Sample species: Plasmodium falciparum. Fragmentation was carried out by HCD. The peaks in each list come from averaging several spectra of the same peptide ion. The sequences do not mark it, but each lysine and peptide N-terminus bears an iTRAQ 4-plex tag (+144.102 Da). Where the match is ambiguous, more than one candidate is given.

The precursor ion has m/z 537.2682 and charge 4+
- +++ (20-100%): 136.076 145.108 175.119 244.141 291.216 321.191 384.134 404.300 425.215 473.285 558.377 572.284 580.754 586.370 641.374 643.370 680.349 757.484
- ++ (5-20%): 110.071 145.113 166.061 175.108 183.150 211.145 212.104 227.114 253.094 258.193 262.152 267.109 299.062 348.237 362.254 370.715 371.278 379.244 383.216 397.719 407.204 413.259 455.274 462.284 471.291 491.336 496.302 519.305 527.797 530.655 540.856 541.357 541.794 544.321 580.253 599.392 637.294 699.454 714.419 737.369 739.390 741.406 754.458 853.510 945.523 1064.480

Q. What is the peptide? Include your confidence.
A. LTNIIMDHYNNTFYSR
Certainty: 0.99

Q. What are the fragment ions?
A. H immonium = 110.07 | Y immonium = 136.08 | cleaved tag = 145.11 | y1 = 175.12 | y2-H2O = 244.14 | internal-DH = 253.09 | b1 = 258.19 | y2 = 262.15 | internal-MDH = 384.13 | y3-H2O = 407.20 | y3 = 425.22 | b3-H2O = 455.27 | b3 = 473.29 | b8++ = 541.79 | a4 = 558.38 | y4 = 572.28 | b4 = 586.37 | b10++ = 680.35 | b5 = 699.45 | b11++ = 737.37 | b7 = 945.52 | y8 = 1064.48

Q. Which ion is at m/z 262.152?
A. mz=262.152; ion=y2; description=the last 2 residues (SR), charge 1+

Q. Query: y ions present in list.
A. y1, y2, y3, y4 and y8.